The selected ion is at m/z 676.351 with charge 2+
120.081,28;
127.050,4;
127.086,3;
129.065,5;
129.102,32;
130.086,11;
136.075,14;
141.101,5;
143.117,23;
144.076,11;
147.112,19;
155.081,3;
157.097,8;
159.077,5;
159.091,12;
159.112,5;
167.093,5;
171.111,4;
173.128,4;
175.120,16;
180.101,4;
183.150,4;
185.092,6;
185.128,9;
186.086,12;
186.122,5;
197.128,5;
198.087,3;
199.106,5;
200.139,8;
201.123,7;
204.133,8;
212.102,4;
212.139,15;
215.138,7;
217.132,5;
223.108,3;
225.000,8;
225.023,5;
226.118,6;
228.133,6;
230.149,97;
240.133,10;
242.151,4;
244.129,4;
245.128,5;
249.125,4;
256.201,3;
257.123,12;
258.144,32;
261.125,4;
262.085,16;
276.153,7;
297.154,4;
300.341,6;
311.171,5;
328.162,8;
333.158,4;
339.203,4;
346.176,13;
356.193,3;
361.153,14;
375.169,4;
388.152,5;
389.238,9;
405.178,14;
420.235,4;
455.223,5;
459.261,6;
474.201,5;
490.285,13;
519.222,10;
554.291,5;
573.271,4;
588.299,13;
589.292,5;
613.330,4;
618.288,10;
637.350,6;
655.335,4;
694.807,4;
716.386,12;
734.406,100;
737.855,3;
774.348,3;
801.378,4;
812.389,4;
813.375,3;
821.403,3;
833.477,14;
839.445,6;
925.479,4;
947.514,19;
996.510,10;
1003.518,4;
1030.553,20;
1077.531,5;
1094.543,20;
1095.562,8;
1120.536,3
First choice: [Carbamidomethyl]-SLM[Oxidation]NVPFTLEK
Conf.: 0.65
Alternatives: anything else (0.35)
Measured neutral mass: 1350.687 Da
Interpreted peaks:
* 120.081 = immonium F
* 129.102 = y1-H2O
* 130.086 = y1-NH3
* 147.112 = y1
* 197.128 = internal-VP
* 215.138 = internal-TL
* 217.132 = internal-PF-CO
* 230.149 = a2
* 240.133 = b2-H2O
* 245.128 = internal-PF
* 258.144 = b2
* 261.125 = internal-LM[Oxidation]
* 262.085 = internal-M[Oxidation]N
* 276.153 = y2
* 311.171 = internal-NVP
* 328.162 = internal-PFT-H2O
* 346.176 = internal-PFT
* 361.153 = internal-M[Oxidation]NV
* 375.169 = internal-LM[Oxidation]N
* 389.238 = y3
* 405.178 = b3
* 455.223 = b4-CH4SO
* 459.261 = internal-PFTL
* 490.285 = y4
* 519.222 = b4
* 554.291 = b5-CH4SO
* 588.299 = internal-PFTLE
* 618.288 = b5
* 637.350 = y5
* 734.406 = y6
* 833.477 = y7
* 947.514 = y8
* 1030.553 = y9-CH4SO
* 1077.531 = y9-NH3
* 1094.543 = y9

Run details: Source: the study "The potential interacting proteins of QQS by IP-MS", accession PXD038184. The biological material was derived from Arabidopsis thaliana. Sample conditions: material: anthers; time: flower stage 12-15; extract: immunoprecipitate. Enzymatic digestion was performed using trypsin. MS2 spectra: HCD, acquired on LTQ.